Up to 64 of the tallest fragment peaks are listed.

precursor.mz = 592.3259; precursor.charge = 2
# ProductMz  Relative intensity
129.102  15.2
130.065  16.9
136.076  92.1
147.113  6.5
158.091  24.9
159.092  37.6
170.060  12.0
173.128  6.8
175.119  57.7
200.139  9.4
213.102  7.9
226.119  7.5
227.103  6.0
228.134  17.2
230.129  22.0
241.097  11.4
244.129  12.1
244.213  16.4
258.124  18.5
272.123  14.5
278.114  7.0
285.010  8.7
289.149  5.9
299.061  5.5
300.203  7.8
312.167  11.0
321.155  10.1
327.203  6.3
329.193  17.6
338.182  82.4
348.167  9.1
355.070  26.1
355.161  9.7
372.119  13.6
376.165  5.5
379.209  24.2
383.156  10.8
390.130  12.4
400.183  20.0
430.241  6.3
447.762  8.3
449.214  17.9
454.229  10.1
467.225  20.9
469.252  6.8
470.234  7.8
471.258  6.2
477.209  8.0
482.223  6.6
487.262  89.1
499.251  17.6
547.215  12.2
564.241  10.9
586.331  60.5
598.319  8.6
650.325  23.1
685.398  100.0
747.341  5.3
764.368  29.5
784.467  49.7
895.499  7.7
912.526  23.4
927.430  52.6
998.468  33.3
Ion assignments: [(175.12, "y1 +R"), (329.19, "y3 +PG"), (430.24, "y4 +T"), (487.26, "y5 +G"), (586.33, "y6 +V"), (685.40, "y7 +V"), (784.47, "y8 +V"), (912.53, "y9 +Q"), (272.12, "b3 +N(deam)GV"), (400.18, "b4 +Q"), (499.25, "b5 +V"), (598.32, "b6 +V"), (158.09, "y1-NH3"), (312.17, "y3-NH3"), (469.25, "y5-H2O"), (470.23, "y5-NH3"), (895.50, "y9-NH3"), (447.76, "y9-H2O 2+"), (383.16, "b4-NH3"), (482.22, "b5-NH3"), (244.13, "a3"), (471.26, "a5"), (200.14, "int VQ-CO"), (228.13, "int VQ"), (327.20, "int VQV")]
Peptide candidates:
  N(deam)GVQVVVGTPGR - 0.95
Modified residues: deamidation on N1 | Calculated monoisotopic mass: 1182.6357 Da | Share of listed intensity explained: 45% | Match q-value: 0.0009 | Organism: Entamoeba histolytica | Observed mass: 1182.637 Da | Residues whose order the peaks leave open: N1-V3, P10-G11

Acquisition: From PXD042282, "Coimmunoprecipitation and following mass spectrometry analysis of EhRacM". In terms of species, the sample is from Entamoeba histolytica HM-1:IMSS. DSP crosslinking, anti-HA agarose immunoprecipitation, HA-peptide elution; SP3 cleanup, reduction/alkylation, on-bead trypsin digestion; nanoLC C18 reverse-phase, Orbitrap Fusion Lumos DDA with HCD; Mascot/Scaffold search. Sample conditions: strain: HM-1:IMSS; material: trophozoites; genotype: HA-EhRacM overexpression; treatment: DSP crosslinking; medium: BIS medium; extract: anti-HA co-immunoprecipitation eluate. The digest was prepared with trypsin. Recorded on Orbitrap Fusion Lumos.